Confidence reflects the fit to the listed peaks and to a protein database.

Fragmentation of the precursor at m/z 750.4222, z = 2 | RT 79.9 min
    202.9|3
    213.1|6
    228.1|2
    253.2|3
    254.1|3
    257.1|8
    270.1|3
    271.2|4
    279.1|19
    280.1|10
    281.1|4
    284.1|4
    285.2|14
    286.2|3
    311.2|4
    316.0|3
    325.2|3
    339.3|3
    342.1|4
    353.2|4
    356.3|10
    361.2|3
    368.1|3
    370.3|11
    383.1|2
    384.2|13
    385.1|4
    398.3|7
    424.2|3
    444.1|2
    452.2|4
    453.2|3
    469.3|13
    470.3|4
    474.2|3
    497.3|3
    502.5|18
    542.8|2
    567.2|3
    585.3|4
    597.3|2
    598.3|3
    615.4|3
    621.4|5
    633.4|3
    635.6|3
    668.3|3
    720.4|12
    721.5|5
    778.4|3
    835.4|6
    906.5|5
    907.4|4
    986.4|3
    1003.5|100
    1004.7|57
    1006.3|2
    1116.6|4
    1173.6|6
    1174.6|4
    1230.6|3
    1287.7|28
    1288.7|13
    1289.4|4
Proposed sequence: VLGGGLPADVFLWR - very high
Modifications: none
Calculated monoisotopic mass: 1498.8296 Da
Mass error: +0.1 ppm
Matched intensity: 65%
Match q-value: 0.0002
Neutral mass: 1498.830 Da
Peak annotations: 361.2 (y_2); 474.2 (y_3); 621.4 (y_4); 720.4 (y_5); 835.4 (y_6); 906.5 (y_7); 1003.5 (y_8); 502.5 (y_8 2+); 1116.6 (y_9); 1173.6 (y_10); 1230.6 (y_11); 1287.7 (y_12); 213.1 (b_2); 270.1 (b_3); 384.2 (b_5); 497.3 (b_6); 986.4 (y_8-NH3); 356.3 (a_5); 469.3 (a_6); 385.1 (b_5 13C); 721.5 (y_5 13C); 1004.7 (y_8 13C); 1174.6 (y_10 13C); 1288.7 (y_12 13C)

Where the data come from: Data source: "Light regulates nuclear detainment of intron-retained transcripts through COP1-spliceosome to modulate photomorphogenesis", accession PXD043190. Species sampled: Arabidopsis thaliana. Conditions of this sample: genotype: DCS6 overexpression (YFP tag); treatment: immunoprecipitation bait DCS6 (YFP tag). Protease used: trypsin. Fragment spectra were generated by HCD and measured on Orbitrap Fusion. Fragment tolerance: 0.5 m/z.